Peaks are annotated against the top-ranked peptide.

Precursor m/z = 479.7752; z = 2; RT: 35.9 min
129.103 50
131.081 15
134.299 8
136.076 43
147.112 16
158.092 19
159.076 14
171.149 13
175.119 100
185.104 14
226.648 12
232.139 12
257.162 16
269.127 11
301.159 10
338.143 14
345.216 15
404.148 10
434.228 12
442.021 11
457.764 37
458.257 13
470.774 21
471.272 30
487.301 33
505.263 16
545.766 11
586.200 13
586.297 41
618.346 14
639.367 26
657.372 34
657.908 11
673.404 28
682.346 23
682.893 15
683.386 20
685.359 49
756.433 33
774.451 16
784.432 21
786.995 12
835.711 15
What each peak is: y(1) at 175.119, y(4) at 487.301, y(6) at 673.404, y(7) at 774.451, b(1) at 185.104, b(5) at 586.297, b(6) at 685.359, b(7) at 784.432, y(1)-NH3 at 158.092, y(2)-NH3 at 257.162, y(7)-H2O at 756.433, b(2)-NH3 at 269.127, a(6) at 657.372, precursor-H2O^2+ at 470.774
Likeliest peptide: [Formyl]-RTSVNVVR, 80%; none of these, 20%
Neutral mass: 957.536 Da

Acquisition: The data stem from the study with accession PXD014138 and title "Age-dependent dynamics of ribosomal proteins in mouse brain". Organism of origin: Mus musculus. Sample conditions: strain: CD-1 IGS. Proteins were proteolysed with trypsin. Measured on Orbitrap Fusion.